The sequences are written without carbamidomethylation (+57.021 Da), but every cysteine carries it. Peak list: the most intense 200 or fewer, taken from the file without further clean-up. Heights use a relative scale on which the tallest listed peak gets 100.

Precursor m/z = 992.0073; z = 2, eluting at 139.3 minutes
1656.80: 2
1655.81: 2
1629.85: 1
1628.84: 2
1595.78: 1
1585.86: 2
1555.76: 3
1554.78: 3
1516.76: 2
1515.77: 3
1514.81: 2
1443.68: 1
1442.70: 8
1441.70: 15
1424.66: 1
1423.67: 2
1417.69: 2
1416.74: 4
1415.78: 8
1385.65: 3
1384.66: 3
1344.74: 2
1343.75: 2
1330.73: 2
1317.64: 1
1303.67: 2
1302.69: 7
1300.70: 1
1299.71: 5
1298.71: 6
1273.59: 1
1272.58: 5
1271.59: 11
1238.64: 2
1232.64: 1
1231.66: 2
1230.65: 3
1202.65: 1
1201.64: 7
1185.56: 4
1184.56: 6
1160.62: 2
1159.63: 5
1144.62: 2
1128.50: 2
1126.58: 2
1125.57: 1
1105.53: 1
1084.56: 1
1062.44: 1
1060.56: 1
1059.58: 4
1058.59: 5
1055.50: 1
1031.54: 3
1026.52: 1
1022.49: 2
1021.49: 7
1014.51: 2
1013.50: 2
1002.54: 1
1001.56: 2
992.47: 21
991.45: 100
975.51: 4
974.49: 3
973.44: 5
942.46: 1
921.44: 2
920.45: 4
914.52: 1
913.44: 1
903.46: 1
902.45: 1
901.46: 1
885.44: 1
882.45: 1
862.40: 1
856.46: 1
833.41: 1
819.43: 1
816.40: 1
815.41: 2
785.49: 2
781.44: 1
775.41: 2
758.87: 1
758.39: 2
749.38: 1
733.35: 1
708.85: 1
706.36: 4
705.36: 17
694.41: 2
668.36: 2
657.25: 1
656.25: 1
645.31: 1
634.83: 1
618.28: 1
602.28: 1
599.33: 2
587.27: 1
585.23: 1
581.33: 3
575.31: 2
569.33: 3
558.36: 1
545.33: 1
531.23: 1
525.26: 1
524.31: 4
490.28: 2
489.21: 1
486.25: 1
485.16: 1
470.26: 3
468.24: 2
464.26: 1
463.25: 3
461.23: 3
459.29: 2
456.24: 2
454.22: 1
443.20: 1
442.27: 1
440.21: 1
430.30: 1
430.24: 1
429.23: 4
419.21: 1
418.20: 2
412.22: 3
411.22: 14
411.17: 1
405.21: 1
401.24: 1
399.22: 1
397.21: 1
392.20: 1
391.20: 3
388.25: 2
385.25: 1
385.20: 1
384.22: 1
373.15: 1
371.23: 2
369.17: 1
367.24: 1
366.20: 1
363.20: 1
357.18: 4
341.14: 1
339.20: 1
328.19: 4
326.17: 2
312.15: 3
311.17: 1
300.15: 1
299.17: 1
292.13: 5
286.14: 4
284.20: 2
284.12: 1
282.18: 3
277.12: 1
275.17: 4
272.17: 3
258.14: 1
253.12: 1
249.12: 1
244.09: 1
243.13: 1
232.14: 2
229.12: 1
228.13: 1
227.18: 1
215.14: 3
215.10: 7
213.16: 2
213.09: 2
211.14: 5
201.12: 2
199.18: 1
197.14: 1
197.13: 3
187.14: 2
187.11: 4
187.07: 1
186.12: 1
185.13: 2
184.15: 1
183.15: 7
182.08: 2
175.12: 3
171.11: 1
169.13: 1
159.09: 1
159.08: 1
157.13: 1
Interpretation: DVLTIGLSYTSQPFGEGAK 99%
Mods: none
Chemical formula: C89H139N21O30
Calculated mass: 1981.9997 Da
Mass error: +0.2 ppm
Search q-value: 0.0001
Protein's organism: Aquifex aeolicus
Observed mass: 1982.000 Da
Residues whose order the peaks leave open: D1-V2, P13-F14, G15-E16, G17-K19
Marked peaks: 705.36: y7; 1441.70: y14; 411.22: b4-H2O; 1271.59: y12; 1442.70: y14 isotope; 215.10: b2; 1021.49: y10; 1184.56: y11; 429.23: b4; 920.45: y9; 706.36: y7 isotope; 275.17: y3; 1185.56: y11 isotope; 524.31: b5-H2O; 187.11: a2; 328.19: b3; 1554.78: y15; 1384.66: y13; 581.33: b6-H2O; 412.22: b4-H2O isotope; 461.23: y5; 599.33: b6; 371.23: int. IGLS; 284.20: int. IGL; 694.41: b7-H2O; 201.12: y2-NH3; 430.24: b4 isotope; 833.41: y8; 385.25: int. LTIG; 244.09: int. GEG; 816.40: y8-NH3; 258.14: y3-NH3; 401.24: a4

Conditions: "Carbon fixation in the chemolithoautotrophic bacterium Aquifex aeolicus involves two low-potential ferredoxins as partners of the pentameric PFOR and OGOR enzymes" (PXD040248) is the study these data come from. Sample origin: Aquifex aeolicus. Recorded for this sample: strain: VF5; material: cells; medium: SME mineral medium with thiosulfate under H2/CO2; time: late exponential phase; extract: total protein extract (5% SDS), S-Trap digestion. Protease used: trypsin. Instrument: Q Exactive; fragmentation: HCD.